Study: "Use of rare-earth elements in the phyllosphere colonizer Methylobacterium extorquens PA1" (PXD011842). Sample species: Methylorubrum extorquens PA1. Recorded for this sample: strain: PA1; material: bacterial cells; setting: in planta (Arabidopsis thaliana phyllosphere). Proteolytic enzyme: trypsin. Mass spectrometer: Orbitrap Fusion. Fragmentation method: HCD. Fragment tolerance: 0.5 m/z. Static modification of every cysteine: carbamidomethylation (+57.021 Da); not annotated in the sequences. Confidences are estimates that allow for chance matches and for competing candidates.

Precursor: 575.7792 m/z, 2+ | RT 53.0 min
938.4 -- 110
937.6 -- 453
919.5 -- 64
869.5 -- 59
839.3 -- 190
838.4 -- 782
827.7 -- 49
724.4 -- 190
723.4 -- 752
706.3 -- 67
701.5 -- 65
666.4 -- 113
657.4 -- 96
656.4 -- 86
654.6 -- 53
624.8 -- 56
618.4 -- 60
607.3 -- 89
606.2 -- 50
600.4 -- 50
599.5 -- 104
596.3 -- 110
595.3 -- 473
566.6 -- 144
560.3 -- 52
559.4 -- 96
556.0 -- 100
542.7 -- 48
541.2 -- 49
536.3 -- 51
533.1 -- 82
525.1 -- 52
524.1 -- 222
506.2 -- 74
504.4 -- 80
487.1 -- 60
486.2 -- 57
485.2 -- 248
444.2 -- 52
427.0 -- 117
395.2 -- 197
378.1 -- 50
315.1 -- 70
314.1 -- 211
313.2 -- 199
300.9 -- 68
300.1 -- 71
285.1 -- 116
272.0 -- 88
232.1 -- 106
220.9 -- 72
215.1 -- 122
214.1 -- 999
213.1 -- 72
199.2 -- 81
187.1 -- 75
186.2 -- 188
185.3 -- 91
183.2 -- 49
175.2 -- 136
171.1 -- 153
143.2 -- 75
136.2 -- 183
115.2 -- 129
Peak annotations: 136.2 (imm. Y), 175.2 (y1), 186.2 (a2), 214.1 (b2), 232.1 (y2), 285.1 (a3), 313.2 (b3), 378.1 (y3-NH3), 395.2 (y3), 485.2 (b5), 486.2 (b5 iso1), 506.2 (y4-H2O), 524.1 (y4), 525.1 (y4 iso1), 566.6 (prec-H2O^2+), 595.3 (y5), 596.3 (y5 iso1), 666.4 (y6), 706.3 (y7-NH3), 723.4 (y7), 724.4 (y7 iso1), 838.4 (y8), 839.3 (y8 iso1), 937.6 (y9), 938.4 (y9 iso1)
Peptide candidates:
1. (carb)-AVVDGAAEYGR	probable, 90%
Theoretical neutral mass: 1149.5415 Da; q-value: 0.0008; Measured neutral mass: 1149.544 Da